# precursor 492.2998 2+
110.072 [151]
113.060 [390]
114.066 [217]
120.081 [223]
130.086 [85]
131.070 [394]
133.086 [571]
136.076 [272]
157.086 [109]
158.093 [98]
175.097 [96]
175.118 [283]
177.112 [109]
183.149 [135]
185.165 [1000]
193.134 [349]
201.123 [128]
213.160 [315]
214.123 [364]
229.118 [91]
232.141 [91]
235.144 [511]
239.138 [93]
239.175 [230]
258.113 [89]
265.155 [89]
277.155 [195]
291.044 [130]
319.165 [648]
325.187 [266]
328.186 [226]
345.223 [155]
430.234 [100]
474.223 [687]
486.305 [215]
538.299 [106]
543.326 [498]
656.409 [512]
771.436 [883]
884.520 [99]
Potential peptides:
* VLN[Deamidated]LGPITR - 0.99
Modifications: deamidation on N3
Intensity explained: 43%
Cleavages seen: 6 of 8
From protein: Uromodulin (Umod, P27590)
Location: 601-609
Protein's organism: Rattus norvegicus
Observed mass: 982.585 Da
Residues the ladder does not order: P6-T8
Labelled peaks: 185.165 a2 | 771.436 y7 | 656.409 y6 | 235.144 y4-NH3^2 | 543.326 y5 | 213.160 b2 | 175.118 y1 | 328.186 b3 | 486.305 y4 | 201.123 internal LN[Deamidated]-CO | 884.520 y8 | 158.093 y1-NH3 | 229.118 internal LN[Deamidated]

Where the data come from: The origin of the sample is Rattus norvegicus. Scent marks, urine or clitoral gland extracts diluted in 25 mM ammonium bicarbonate, in-solution trypsin digestion; nanoLC C18 (50 cm) 3-40% acetonitrile gradient, Q Exactive or Q Exactive HF, DDA top-10 HCD, label-free quantification. Conditions of this sample: method: nanoLC-MS/MS, data-dependent acquisition, label-free. The sample was digested using trypsin.